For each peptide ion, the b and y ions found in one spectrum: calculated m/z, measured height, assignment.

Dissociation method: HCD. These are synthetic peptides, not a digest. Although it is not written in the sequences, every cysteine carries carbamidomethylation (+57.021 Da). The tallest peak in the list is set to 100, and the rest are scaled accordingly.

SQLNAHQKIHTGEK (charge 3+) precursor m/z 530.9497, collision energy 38
147.1128(36) "y1"
216.0979(100) "b2"
276.1554(7) "y2"
286.1454(5) "y5++"
329.1819(8) "b3"
333.1768(29) "y3"
434.2245(50) "y4"
539.2936(48) "y9++"
571.2834(48) "y5"
574.8122(20) "y10++"
631.8336(24) "y11++"
651.3209(3) "b6"
658.3469(3) "b12++"
684.3675(28) "y6"
688.3757(56) "y12++"
812.4625(32) "y7"
940.5211(24) "y8"
1077.5800(10) "y9"
1148.6171(5) "y10"

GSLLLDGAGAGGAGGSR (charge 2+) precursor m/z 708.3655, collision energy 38
145.0608(2) "b2"
175.1190(19) "y1"
258.1448(43) "b3"
371.2289(14) "b4"
376.1939(7) "y4"
447.2310(5) "y5"
504.2525(4) "y6"
561.2739(21) "y7"
632.3110(8) "y8"
689.3325(33) "y9"
760.3696(20) "y10"
817.3911(95) "y11"
932.4180(100) "y12"
1045.5021(45) "y13"
1158.5862(4) "y14"

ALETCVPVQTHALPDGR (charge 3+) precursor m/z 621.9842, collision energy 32
175.1190(2) "y1"
185.1284(43) "b2"
232.1404(46) "y2"
314.1711(8) "b3"
347.1674(1) "y3"
383.2037(4) "y7++"
415.2187(3) "b4"
433.7276(2) "y8++"
444.2201(25) "y4"
497.7569(7) "y9++"
547.2911(5) "y10++"
557.3042(11) "y5"
595.8174(100) "y11++"
628.3413(16) "y6"
645.3517(17) "y12++"
725.3670(5) "y13++"
765.4002(12) "y7"
775.8908(7) "y14++"
840.4121(2) "y15++"
866.4479(12) "y8"
994.5065(8) "y9"
1093.5748(3) "y10"
1190.6277(30) "y11"
1289.6960(1) "y12"

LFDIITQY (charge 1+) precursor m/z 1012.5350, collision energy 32
261.1598(13) "b2"
310.1397(6) "y2"
376.1867(100) "b3"
411.1874(5) "y3"
489.2708(28) "b4"
524.2715(1) "y4"
602.3548(4) "b5"
703.4025(2) "b6"

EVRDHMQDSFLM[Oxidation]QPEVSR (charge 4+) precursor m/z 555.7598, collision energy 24
262.1510(4) "y2"
294.1610(36) "y5++"
358.1903(1) "y6++"
361.2194(8) "y3"
431.7080(4) "y7++"
448.7058(1) "b7++"
453.5434(3) "b11+++"
490.2620(8) "y4"
502.5552(31) "b12+++"
545.2415(4) "b13+++"
549.7353(9) "b9++"
587.3148(100) "y5"
623.2695(43) "b10++"
637.3052(2) "b5"
679.8115(74) "b11++"
715.3734(15) "y6"
753.3292(36) "b12++"
817.3585(14) "b13++"
862.4088(1) "y7"

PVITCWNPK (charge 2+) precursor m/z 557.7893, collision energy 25
147.1128(1) "y1"
197.1284(63) "b2"
244.1656(10) "y2"
310.2125(16) "b3"
358.2085(4) "y3"
411.2602(4) "b4"
459.7287(3) "y7++"
509.2629(1) "y8++"
544.2878(7) "y4"
571.2908(2) "b5"
704.3185(13) "y5"
757.3702(2) "b6"
805.3661(52) "y6"
871.4131(4) "b7"
918.4502(100) "y7"
1017.5186(16) "y8"

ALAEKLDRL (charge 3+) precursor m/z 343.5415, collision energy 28
132.1019(11) "y1"
185.1284(23) "b2"
288.2030(16) "y2"
322.7081(47) "y5++"
387.2294(10) "y6++"
403.2299(72) "y3"
422.7480(85) "y7++"
479.2900(21) "y8++"
513.3031(3) "b5"
516.3140(100) "y4"
644.4090(66) "y5"
773.4516(17) "y6"
844.4887(7) "y7"

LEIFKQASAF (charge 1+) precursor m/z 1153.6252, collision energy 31
243.1339(96) "b2"
356.2180(100) "b3"
503.2864(27) "b4"
631.3813(18) "b5"
651.3461(51) "y6"
759.4399(82) "b6"
798.4145(23) "y7"
830.4771(58) "b7"
917.5091(27) "b8"
988.5462(27) "b9"

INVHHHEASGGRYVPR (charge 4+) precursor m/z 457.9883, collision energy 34
175.1190(7) "y1"
186.1237(11) "y3++"
228.1343(14) "b2"
272.1717(5) "y2"
371.2401(2) "y3"
402.7274(3) "y7++"
410.2109(16) "y11+++"
434.2146(2) "b7++"
446.2434(8) "y8++"
455.8972(35) "y12+++"
464.2616(2) "b4"
481.7620(35) "y9++"
501.5835(43) "y13+++"
534.3035(6) "y4"
534.6063(11) "y14+++"
546.2833(41) "y10++"
572.6206(42) "y15+++"
601.3205(2) "b5"
614.8127(100) "y11++"
683.3422(78) "y12++"
751.8716(17) "y13++"
962.5167(1) "y9"
1091.5592(1) "y10"

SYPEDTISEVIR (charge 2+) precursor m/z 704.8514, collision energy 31
175.1190(8) "y1"
251.1026(7) "b2"
288.2030(4) "y2"
387.2714(5) "y3"
516.3140(5) "y4"
579.8037(100) "y10++"
603.3461(39) "y5"
661.3353(2) "y11++"
716.4301(19) "y6"
817.4778(21) "y7"
932.5048(50) "y8"
1061.5474(30) "y9"
1158.6001(45) "y10"